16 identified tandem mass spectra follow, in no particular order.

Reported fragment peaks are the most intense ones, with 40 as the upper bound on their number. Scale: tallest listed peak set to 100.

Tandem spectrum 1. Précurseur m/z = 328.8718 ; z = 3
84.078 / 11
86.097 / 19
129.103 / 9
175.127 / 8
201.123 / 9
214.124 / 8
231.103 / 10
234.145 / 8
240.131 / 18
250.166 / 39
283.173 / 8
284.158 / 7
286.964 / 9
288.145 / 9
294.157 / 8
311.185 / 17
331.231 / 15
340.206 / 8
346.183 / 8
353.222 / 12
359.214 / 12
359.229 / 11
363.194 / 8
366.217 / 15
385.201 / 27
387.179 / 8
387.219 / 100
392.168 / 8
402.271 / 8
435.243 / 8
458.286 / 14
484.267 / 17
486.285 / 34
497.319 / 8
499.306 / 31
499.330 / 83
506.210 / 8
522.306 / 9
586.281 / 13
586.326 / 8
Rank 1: RMVVPAALK
Probability: 99%
Mass error: -1.5 ppm
Matched intensity: 50%
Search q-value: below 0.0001
Order not fixed by the main ion series: R1-M2, A7-K9
Peak assignments: immonium L/I (86.097), y1-H2O (129.103), y5^2+ (250.166), b5-H2O^2+ (283.173), b2 (288.145), y3 (331.231), a3 (359.229), b3 (387.219), y4 (402.271), b4 (486.285), y5 (499.330)

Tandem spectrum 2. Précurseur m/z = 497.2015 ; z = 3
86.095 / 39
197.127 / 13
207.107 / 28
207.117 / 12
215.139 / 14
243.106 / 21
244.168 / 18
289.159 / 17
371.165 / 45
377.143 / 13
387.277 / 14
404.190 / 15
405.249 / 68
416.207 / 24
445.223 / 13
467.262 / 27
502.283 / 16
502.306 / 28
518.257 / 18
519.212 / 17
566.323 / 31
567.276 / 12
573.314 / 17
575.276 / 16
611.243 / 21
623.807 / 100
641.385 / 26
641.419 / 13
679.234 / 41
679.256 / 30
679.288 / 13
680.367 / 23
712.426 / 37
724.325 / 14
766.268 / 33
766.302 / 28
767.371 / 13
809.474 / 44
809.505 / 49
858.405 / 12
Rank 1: SFFDNISC(cam)DDNR
Probability: 99%
Mass error: -7.6 ppm
Matched intensity: 20%
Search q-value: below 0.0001
Order not fixed by the main ion series: S1-N5, N11-R12
Peak assignments: immonium L/I (86.095), a2 (207.117), y2 (289.159), y3 (404.190), y4 (519.212), b5 (611.243), y5 (679.234), b6 (724.325), y6 (766.268)

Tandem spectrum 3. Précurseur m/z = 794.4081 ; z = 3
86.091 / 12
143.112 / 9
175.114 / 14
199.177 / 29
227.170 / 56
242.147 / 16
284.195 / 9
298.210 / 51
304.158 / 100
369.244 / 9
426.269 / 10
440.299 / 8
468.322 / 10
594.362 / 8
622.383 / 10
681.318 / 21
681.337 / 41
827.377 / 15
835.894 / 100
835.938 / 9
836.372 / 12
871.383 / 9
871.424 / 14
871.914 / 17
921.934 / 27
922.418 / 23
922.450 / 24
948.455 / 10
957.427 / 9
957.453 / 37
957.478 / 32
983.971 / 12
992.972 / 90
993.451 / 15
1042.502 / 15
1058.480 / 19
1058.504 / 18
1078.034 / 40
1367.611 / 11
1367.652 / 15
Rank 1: LLAVAATAPPDAPNREEVFDER
Probability: 90%
Mass error: +0.1 ppm
Matched intensity: 60%
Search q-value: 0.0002
Order not fixed by the main ion series: P9-D11, A12-D20, E21-R22
Peak assignments: a2 (199.177), LAV internal (284.195), b3 (298.210), y2 (304.158), b5 (468.322), b7-H2O (622.383), y11^2+ (681.318), y14-NH3^2+ (827.377), y14^2+ (835.894), y15^2+ (871.424), y16^2+ (921.934), y17-H2O^2+ (948.455), y17^2+ (957.453), y18-H2O^2+ (983.971), y18^2+ (992.972), y19^2+ (1042.502), y20^2+ (1078.034)

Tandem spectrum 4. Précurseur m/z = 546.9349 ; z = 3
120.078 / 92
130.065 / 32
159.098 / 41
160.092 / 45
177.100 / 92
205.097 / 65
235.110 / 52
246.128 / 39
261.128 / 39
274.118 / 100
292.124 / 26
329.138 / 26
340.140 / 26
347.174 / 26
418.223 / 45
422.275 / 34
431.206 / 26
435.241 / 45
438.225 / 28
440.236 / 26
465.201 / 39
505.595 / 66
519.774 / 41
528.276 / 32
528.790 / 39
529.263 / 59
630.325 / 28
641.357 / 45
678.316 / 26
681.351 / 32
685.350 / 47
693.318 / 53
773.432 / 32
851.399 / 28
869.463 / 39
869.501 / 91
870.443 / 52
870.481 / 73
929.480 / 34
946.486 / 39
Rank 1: LPLPYGFSAM(ox)QGWR
Probability: 90%
Mass error: -11.9 ppm
Matched intensity: 20%
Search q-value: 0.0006
Order not fixed by the main ion series: L1-G6, S8-A9, M10-Q11, G12-R14
Peak assignments: immonium F (120.078), y3 (418.223), y4-NH3 (529.263), b6 (641.357), y5 (693.318), y7 (851.399), b9 (946.486)

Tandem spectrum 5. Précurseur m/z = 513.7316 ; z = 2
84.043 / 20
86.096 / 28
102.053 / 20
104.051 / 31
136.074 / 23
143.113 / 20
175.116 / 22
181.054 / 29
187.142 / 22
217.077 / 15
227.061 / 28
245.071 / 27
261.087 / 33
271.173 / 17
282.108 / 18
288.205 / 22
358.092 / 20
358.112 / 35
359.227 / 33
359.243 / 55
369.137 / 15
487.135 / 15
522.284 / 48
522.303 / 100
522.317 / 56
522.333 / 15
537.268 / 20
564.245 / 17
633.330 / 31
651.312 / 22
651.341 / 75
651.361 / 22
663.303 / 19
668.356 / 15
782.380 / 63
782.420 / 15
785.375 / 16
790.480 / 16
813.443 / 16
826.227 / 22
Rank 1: EDMEYALR
Probability: 99%
Mass error: -0.1 ppm
Matched intensity: 49%
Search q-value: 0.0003
Order not fixed by the main ion series: E1-D2
Peak assignments: immonium L/I (86.096), a1 (102.053), immonium M (104.051), immonium Y (136.074), y1 (175.116), ME internal (261.087), y2-NH3 (271.173), y2 (288.205), b3-H2O (358.112), y3 (359.243), y4 (522.303), y5-H2O (633.330), y5 (651.341), y6 (782.380)

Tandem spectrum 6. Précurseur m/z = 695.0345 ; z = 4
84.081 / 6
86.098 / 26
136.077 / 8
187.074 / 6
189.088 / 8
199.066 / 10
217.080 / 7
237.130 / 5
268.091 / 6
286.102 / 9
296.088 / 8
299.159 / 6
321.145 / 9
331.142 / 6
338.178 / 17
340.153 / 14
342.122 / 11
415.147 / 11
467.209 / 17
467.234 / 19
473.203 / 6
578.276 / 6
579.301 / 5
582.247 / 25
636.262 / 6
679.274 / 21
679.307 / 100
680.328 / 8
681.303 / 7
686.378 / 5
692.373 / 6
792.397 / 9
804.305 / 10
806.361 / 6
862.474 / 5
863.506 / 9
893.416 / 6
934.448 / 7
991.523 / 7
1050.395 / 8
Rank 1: DTSENADGQSDENKDDYTIPDEYR
Probability: 90%
Mass error: -4.7 ppm
Matched intensity: 59%
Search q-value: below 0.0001
Order not fixed by the main ion series: D1-T2, S3-Y17, Y23-R24
Peak assignments: immonium K-NH3 (84.081), immonium L/I (86.098), immonium Y (136.077), a2 (189.088), b2-H2O (199.066), b2 (217.080), b3-H2O (286.102), y5-H2O^2+ (331.142), y2 (338.178), y5^2+ (340.153), b4-H2O (415.147), y3 (467.234), y4 (582.247), y5 (679.307), y6 (792.397), y7 (893.416)

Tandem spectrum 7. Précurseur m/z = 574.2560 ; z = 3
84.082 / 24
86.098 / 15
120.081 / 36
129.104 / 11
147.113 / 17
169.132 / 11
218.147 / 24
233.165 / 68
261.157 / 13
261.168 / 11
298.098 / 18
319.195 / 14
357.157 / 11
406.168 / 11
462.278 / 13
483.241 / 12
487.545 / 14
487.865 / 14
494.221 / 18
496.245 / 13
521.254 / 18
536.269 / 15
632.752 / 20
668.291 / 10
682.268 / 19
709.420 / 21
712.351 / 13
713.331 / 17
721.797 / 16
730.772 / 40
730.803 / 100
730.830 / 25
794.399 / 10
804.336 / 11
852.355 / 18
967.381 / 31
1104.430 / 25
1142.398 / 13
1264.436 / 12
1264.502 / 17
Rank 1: LFPVC(cam)HDSDESDTAK
Probability: 90%
Mass error: +3.0 ppm
Matched intensity: 58%
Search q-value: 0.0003
Order not fixed by the main ion series: S8-E10, S11-D12
Peak assignments: immonium L/I (86.098), immonium F (120.081), y1 (147.113), y2 (218.147), a2 (233.165), b2 (261.157), C(cam)H internal (298.098), y3 (319.195), PVC(cam) internal (357.157), y5 (521.254), y11^2+ (632.752), y12^2+ (682.268), y13-H2O^2+ (721.797), y13^2+ (730.803), y14^2+ (804.336), y8 (852.355), y9 (967.381), y10 (1104.430)

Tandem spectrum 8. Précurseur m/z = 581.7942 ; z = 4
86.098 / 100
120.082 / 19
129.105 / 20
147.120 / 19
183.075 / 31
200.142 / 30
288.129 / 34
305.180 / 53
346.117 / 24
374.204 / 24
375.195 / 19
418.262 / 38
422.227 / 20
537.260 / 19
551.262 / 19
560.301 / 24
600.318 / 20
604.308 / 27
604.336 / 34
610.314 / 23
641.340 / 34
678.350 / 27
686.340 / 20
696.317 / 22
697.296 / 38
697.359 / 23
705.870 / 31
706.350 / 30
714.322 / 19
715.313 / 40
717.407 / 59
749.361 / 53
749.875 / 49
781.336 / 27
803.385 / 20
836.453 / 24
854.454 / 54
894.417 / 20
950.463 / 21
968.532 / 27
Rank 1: AQTEGINISEEALNHLGEIGTK
Probability: 90%
Mass error: -7.7 ppm
Matched intensity: 41%
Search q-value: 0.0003
Order not fixed by the main ion series: A1-S9, E11-N14, G17-E18, G20-K22
Peak assignments: immonium L/I (86.098), b2-NH3 (183.075), y3 (305.180), y4 (418.262), y6 (604.336), y12^2+ (641.340), b7-H2O (696.317), y13-NH3^2+ (697.359), y13^2+ (705.870), y7 (717.407), y8-H2O (836.453), y8 (854.454)

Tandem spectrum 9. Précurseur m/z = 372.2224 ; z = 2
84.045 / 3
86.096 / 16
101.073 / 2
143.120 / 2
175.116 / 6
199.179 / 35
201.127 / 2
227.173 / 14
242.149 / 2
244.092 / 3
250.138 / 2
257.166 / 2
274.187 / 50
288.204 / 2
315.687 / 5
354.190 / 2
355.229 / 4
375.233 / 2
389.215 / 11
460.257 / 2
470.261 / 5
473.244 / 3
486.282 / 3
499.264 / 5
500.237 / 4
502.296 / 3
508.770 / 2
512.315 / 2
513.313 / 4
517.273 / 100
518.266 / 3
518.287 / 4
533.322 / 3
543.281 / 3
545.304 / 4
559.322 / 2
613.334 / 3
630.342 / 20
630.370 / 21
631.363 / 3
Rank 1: ALGIDVR
Probability: 98%
Mass error: -4.7 ppm
Matched intensity: 27%
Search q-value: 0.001
Order not fixed by the main ion series: A1-L2
Peak assignments: immonium L/I (86.096), y1 (175.116), b3 (242.149), y2 (274.187), b4 (355.229), y3 (389.215), b5 (470.261), y4 (502.296), y5 (559.322)

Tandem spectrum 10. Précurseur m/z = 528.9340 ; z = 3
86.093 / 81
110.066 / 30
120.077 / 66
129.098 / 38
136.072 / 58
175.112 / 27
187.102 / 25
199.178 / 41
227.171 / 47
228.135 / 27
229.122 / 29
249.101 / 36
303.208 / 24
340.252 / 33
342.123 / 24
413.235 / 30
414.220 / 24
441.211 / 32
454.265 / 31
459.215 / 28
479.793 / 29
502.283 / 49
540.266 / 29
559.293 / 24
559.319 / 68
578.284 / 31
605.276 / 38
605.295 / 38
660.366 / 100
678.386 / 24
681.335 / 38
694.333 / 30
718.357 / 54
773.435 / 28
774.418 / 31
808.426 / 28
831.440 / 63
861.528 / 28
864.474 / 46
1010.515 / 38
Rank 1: VSANSVYGFTGAQVGK
Probability: 90%
Mass error: -8.9 ppm
Matched intensity: 19%
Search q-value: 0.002
Order not fixed by the main ion series: V1-S5, V6-Y7, G8-F9, G11-Q13, V14-K16
Peak assignments: y3 (303.208), b5-H2O (441.211), b5 (459.215), y6 (559.319), y7 (660.366), y9 (864.474)

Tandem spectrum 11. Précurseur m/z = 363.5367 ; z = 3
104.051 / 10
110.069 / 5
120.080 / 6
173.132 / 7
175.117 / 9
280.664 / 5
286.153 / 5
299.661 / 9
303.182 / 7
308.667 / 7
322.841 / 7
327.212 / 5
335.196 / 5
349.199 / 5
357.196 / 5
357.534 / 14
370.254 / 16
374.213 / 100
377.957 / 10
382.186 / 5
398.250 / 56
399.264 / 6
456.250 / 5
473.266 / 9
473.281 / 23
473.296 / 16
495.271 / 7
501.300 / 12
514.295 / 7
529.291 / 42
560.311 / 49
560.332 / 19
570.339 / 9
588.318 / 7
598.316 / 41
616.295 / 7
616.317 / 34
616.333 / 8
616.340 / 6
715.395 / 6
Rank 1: RVAAMSVAQR
Probability: 99%
Mass error: -3.5 ppm
Matched intensity: 74%
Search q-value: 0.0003
Order not fixed by the main ion series: R1-A3
Peak assignments: immonium M (104.051), b2-NH3^2+ (120.080), y1 (175.117), y5^2+ (280.664), y2-NH3 (286.153), b6-H2O^2+ (299.661), y2 (303.182), b6^2+ (308.667), b3 (327.212), b7-H2O^2+ (349.199), precursor-H2O^3+ (357.534), a4 (370.254), y3 (374.213), b4 (398.250), y4-NH3 (456.250), y4 (473.281), b5 (529.291), y5 (560.311), b6-H2O (598.316), b6 (616.317), b7 (715.395)

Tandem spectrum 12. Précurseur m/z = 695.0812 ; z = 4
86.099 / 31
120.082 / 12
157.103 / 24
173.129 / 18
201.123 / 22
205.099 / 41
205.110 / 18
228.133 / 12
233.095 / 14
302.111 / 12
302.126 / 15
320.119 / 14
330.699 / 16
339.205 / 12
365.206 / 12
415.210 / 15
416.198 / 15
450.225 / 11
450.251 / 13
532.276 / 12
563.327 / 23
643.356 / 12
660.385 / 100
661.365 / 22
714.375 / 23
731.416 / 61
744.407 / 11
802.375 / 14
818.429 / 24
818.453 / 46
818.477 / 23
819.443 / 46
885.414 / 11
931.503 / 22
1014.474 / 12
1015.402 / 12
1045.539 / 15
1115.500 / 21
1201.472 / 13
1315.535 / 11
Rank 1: TMSIVSYNHLGNNDGENLSAPLQFR
Probability: 90%
Mass error: -10.1 ppm
Matched intensity: 55%
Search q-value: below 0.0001
Order not fixed by the main ion series: T1-M2, S3-V5, S6-G15, E16-L18, Q23-R25
Peak assignments: immonium L/I (86.099), immonium F (120.082), SI-CO internal (173.129), SI internal (201.123), a2 (205.099), NL internal (228.133), b2 (233.095), b3-H2O (302.111), y5^2+ (330.699), PLQ internal (339.205), y3 (450.251), b5 (532.276), y4 (563.327), y5-NH3 (643.356), y5 (660.385), y6 (731.416), b15^2+ (802.375), y7 (818.453)

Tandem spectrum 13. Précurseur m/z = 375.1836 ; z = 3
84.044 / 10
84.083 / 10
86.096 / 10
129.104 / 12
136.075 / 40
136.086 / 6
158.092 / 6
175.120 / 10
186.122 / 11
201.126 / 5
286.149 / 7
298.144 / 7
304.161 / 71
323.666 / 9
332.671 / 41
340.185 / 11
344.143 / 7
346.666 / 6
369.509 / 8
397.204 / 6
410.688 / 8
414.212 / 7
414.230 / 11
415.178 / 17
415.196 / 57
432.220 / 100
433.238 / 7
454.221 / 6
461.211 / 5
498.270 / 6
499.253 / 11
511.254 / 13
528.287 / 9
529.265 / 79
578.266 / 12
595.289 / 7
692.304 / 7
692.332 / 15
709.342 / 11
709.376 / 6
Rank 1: GKLDDYQER
Probability: 99%
Mass error: -1.4 ppm
Matched intensity: 75%
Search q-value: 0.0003
Order not fixed by the main ion series: G1-K2, L3-D4
Peak assignments: immonium E-H2O (84.044), immonium L/I (86.096), immonium Y (136.075), y1-NH3 (158.092), y1 (175.120), b2 (186.122), y2-H2O (286.149), y4^2+ (298.144), y2 (304.161), LDD internal (344.143), b6^2+ (346.666), precursor-NH3^3+ (369.509), b4-NH3 (397.204), b7^2+ (410.688), y3-H2O (414.212), b4 (414.230), y3-NH3 (415.196), y3 (432.220), b5-H2O (511.254), b5 (529.265), y4-NH3 (578.266), y4 (595.289), y5-H2O (692.304), b6 (692.332)

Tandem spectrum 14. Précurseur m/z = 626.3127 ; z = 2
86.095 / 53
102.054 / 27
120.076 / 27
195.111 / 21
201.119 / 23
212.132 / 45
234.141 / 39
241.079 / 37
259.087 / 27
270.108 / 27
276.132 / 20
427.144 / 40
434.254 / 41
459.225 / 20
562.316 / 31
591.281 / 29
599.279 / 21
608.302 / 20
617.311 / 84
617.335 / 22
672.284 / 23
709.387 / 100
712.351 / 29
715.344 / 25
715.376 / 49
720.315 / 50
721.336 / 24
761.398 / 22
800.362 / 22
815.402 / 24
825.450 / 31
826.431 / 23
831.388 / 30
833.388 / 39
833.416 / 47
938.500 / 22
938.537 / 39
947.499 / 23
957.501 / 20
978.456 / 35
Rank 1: QGEEVFQSLSK
Probability: 90%
Mass error: -2.7 ppm
Matched intensity: 33%
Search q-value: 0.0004
Order not fixed by the main ion series: Q1-V5, S8-L9, S10-K11
Peak assignments: immonium L/I (86.095), immonium E (102.054), y2 (234.141), b4-NH3 (427.144), y4 (434.254), y5 (562.316), precursor-H2O^2+ (617.311), y6 (709.387), b7-H2O (800.362)

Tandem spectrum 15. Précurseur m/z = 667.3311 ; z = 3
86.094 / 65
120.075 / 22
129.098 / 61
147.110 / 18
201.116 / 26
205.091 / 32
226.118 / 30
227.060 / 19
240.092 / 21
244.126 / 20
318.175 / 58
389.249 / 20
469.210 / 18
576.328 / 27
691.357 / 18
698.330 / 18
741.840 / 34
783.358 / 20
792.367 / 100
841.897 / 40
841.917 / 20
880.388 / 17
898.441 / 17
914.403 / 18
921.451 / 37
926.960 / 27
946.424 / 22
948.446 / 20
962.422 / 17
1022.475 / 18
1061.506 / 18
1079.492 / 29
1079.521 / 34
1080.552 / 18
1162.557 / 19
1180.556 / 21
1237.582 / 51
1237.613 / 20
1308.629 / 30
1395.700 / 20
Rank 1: FGIVTSSAGTGTTEDTEAKK
Probability: 99%
Mass error: -1.6 ppm
Matched intensity: 57%
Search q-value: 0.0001
Order not fixed by the main ion series: T13-E14, T16-K19
Peak assignments: immonium L/I (86.094), y1 (147.110), b3 (318.175), y5 (576.328), y6 (691.357), y14^2+ (698.330), y15^2+ (741.840), y16-H2O^2+ (783.358), y16^2+ (792.367), y17^2+ (841.917), y18^2+ (898.441), b10 (921.451), y19^2+ (926.960), y9 (1022.475), b12-H2O (1061.506), b12 (1079.521), b13-H2O (1162.557), y11 (1180.556), y12 (1237.582), y13 (1308.629)

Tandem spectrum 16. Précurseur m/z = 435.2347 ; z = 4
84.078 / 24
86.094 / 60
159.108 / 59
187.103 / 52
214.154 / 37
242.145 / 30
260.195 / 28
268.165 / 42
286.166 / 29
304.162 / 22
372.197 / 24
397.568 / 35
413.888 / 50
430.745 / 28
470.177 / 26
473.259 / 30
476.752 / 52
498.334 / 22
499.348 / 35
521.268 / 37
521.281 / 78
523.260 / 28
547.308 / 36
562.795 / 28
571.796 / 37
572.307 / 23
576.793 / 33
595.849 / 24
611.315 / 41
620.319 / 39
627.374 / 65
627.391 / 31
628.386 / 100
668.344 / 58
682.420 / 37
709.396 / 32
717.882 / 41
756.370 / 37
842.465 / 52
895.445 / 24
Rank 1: VSVVNPTAQC(cam)THALLK
Probability: 90%
Mass error: -8.4 ppm
Matched intensity: 46%
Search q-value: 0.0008
Order not fixed by the main ion series: V1-S2, V3-N5, A8-Q9, T11-L14, L15-K16
Peak assignments: immonium L/I (86.094), b2 (187.103), y2 (260.195), b3-H2O (268.165), y11^3+ (413.888), C(cam)THA internal (470.177), y8-H2O^2+ (476.752), y9^2+ (521.281), y10-H2O^2+ (562.795), y10^2+ (571.796), y11-H2O^2+ (611.315), y11^2+ (620.319), y12-H2O^2+ (668.344), y6 (682.420), y13-H2O^2+ (717.882), y7 (842.465)

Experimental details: The sample material stems from Homo sapiens. Tryptic digest of 4 µg cell lysate injected directly onto a 2 m, 100 µm i.d. monolithic silica C18 capillary column; 8 h gradient at 500 nL/min; TripleTOF 5600. Proteins were digested with trypsin. MS used: TripleTOF 5600.